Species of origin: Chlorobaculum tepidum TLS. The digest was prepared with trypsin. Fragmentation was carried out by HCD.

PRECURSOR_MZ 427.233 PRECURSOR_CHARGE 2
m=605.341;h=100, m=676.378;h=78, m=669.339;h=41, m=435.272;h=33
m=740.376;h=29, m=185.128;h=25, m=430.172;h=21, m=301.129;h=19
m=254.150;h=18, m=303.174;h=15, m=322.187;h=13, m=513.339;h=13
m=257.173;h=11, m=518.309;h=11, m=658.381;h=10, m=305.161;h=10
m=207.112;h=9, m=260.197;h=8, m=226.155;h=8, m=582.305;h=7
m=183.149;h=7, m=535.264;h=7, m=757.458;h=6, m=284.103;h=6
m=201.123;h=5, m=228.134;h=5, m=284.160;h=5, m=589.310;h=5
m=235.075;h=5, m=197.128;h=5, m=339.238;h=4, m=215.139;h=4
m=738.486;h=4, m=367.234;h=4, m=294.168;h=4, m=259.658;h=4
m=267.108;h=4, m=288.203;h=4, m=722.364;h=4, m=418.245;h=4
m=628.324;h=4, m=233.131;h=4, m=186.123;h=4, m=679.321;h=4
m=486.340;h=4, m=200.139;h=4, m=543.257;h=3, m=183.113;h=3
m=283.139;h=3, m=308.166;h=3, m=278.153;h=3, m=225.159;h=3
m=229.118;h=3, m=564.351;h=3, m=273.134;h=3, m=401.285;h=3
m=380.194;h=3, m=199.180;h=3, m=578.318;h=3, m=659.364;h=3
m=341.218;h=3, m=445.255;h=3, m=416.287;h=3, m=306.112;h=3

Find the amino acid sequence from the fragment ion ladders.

Neutral mass 852.451 Da (precursor m/z 427.233, 2+).

Reading from the C-terminal end, the y series starts at water plus a proton (19.018):
y2 322.187: +303.169 = possibly F + R
y3 435.272: +113.085 = L/I
y4 582.305: +147.033 = M(+15.99)
y5 669.339: +87.034 = S
y6 740.376: +71.037 = A
From the last y ion to the whole peptide (MH+): 113.08 = L/I

These singly charged ions give only part of the sequence: LASM(ox)L[gap 303.169]. I and L are not distinguished.

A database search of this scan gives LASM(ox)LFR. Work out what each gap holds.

FR weighs 303.170, for the gap of 303.169.
The peptide's calculated mass is 852.453 Da.

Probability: 0.99
Fragment assignments: 605.341 y5-64 | 676.378 y6-64 | 669.339 y5 | 435.272 y3 | 740.376 y6 | 185.128 b2 | 254.150 b3-18 | 322.187 y2 | 518.309 y4-64 | 305.161 y2-17 | 582.305 y4 | 722.364 y6-18 | 418.245 y3-17 | 306.112 ASM(ox) internal